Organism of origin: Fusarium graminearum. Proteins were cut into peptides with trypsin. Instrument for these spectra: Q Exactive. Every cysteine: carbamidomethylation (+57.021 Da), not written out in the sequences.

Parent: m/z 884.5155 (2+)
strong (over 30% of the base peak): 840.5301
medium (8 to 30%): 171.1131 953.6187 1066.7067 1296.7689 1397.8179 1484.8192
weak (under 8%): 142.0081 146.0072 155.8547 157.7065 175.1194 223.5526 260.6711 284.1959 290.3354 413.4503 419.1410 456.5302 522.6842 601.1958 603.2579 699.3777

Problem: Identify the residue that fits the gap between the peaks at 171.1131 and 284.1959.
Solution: With a residue mass of 113.0841, leucine or isoleucine (L/I) matches the gap of 113.0828.

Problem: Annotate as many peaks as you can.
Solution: 171.1131 b2, 175.1194 y1, 284.1959 b3, 419.1410 int STDD, 840.5301 y8, 953.6187 y9, 1066.7067 y10, 1296.7689 y12, 1397.8179 y13, 1484.8192 y14

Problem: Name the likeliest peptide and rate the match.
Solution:
#1 VALSTDDLLPALLSALR | 99%

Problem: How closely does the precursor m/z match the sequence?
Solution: Theoretical m/z = 884.5144, thus error = +1.3 ppm.

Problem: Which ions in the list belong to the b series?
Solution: b2 and b3.